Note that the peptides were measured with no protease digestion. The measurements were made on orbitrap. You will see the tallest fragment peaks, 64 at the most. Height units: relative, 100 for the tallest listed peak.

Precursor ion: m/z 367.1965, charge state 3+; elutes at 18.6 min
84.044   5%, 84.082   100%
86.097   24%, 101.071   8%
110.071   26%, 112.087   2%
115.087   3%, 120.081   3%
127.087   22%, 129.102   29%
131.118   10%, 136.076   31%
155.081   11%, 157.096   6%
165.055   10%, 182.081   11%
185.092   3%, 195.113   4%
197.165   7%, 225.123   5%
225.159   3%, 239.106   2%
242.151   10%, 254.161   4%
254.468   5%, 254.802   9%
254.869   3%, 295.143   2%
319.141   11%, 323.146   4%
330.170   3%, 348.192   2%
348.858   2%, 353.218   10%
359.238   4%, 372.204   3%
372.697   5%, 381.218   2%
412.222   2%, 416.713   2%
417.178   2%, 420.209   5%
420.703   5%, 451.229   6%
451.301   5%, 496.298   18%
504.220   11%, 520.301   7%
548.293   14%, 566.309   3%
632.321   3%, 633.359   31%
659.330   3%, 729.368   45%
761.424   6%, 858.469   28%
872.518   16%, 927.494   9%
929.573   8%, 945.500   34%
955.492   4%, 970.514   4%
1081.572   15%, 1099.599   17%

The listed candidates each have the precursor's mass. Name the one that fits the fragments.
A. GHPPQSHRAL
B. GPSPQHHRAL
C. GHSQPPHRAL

B, namely GPSPQHHRAL.

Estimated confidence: very strong
Peak identities: 84.044 is immonium Q-17, 86.097 is immonium L/I, 101.071 is immonium Q, 110.071 is immonium H, 112.087 is immonium R-17, 127.087 is a2, 155.081 is b2, 348.192 is y9^3, 359.238 is y3, 372.697 is y6-17^2, 496.298 is y4, 633.359 is y5, 761.424 is y6, 858.469 is y7, 927.494 is y8-18, 945.500 is y8